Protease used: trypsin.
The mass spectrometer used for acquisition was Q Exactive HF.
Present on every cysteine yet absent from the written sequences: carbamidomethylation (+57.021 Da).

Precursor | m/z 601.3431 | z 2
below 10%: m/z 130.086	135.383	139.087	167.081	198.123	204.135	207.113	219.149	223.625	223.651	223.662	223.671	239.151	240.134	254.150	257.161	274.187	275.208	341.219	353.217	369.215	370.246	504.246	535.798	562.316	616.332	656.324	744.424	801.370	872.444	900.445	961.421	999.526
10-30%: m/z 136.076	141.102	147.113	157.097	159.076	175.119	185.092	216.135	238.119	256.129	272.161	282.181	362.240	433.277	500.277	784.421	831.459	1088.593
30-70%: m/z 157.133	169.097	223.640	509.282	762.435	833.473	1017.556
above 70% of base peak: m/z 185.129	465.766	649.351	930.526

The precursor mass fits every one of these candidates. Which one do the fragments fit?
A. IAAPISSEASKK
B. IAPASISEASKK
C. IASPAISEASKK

Candidate C, IASPAISEASKK. Matches (b and y ions) = 11 for A, 13 for B and 16 for C.

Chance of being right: 99%
Assigned peaks: 130.086 (y1-NH3); 141.102 (internal-PA-CO); 147.113 (y1); 157.097 (internal-SP-CO); 157.133 (a2); 159.076 (internal-AS); 167.081 (internal-SP-H2O); 169.097 (internal-PA); 185.092 (internal-SP); 185.129 (b2); 198.123 (internal-SK-H2O); 216.135 (internal-SK); 238.119 (internal-ASP-H2O); 254.150 (b3-H2O); 256.129 (internal-ASP); 272.161 (b3); 275.208 (y2); 282.181 (internal-PAI); 341.219 (a4); 362.240 (y3); 369.215 (b4); 433.277 (y4); 465.766 (y9++); 500.277 (y10-H2O++); 509.282 (y10++); 535.798 (y11-H2O++); 562.316 (y5); 649.351 (y6); 744.424 (y7-H2O); 762.435 (y7); 833.473 (y8); 930.526 (y9); 1017.556 (y10); 1088.593 (y11)